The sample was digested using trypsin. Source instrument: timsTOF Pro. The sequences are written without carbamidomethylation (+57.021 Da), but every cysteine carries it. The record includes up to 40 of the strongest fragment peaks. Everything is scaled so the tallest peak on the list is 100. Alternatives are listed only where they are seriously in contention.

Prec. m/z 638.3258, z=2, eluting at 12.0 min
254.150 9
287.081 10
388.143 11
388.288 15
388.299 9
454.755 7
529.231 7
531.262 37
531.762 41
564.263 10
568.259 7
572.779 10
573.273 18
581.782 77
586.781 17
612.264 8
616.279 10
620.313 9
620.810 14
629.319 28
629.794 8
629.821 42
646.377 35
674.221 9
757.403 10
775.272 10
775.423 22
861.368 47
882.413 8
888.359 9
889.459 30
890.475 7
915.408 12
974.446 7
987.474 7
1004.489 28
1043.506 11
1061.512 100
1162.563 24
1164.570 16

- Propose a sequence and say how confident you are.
  1. LTGN[Deamidated]NEEEKLK (95%)

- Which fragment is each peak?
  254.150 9 b3-H2O+
287.081 10 ?
388.143 11 ?
388.288 15 y3+
388.299 9 ?
454.755 7 ?
529.231 7 ?
531.262 37 y9++
531.762 41 y9++ M+1
564.263 10 ?
568.259 7 ?
572.779 10 y10-H2O++
573.273 18 y10-NH3++
581.782 77 y10++
586.781 17 ?
612.264 8 b6-H2O+
616.279 10 ?
620.313 9 ?
620.810 14 ?
629.319 28 prec-H2O++
629.794 8 ?
629.821 42 prec-NH3++
646.377 35 y5+
674.221 9 ?
757.403 10 y6-H2O+
775.272 10 ?
775.423 22 y6+
861.368 47 ?
882.413 8 ?
888.359 9 b8+
889.459 30 y7+
890.475 7 ?
915.408 12 ?
974.446 7 ?
987.474 7 y8-NH3+
1004.489 28 y8+
1043.506 11 y9-H2O+
1061.512 100 y9+
1162.563 24 y10+
1164.570 16 ?

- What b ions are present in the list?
  b8.